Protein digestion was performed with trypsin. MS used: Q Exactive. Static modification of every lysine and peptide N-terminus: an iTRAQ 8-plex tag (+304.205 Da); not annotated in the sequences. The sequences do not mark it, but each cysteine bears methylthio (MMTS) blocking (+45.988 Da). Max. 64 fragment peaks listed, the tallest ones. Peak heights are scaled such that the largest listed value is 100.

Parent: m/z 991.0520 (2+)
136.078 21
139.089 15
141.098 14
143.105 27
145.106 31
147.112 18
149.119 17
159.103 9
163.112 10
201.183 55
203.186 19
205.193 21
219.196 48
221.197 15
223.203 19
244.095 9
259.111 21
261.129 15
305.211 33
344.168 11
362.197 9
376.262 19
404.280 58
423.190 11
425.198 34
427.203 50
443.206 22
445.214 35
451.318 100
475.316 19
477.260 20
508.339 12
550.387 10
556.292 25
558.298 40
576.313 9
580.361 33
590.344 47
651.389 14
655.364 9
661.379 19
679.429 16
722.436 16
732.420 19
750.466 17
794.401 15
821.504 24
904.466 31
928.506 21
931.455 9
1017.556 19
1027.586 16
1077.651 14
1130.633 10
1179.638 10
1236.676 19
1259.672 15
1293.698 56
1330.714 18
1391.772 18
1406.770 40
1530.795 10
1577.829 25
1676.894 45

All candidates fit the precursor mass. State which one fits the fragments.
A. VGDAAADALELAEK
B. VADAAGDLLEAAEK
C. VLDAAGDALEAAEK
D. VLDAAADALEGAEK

Selected: B, VADAAGDLLEAAEK.

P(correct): 0.99
What each peak is:
y1	451.32
y2	580.36
y3	651.39
y4	722.44
y7	1077.65
y11	1391.77
y13	1577.83
b1	404.28
b2	475.32
b3	590.34
b4	661.38
b5	732.42
b7	904.47
b8	1017.56
b9	1130.63
b10	1259.67
b11	1330.71
b13	1530.80
tag ion	305.21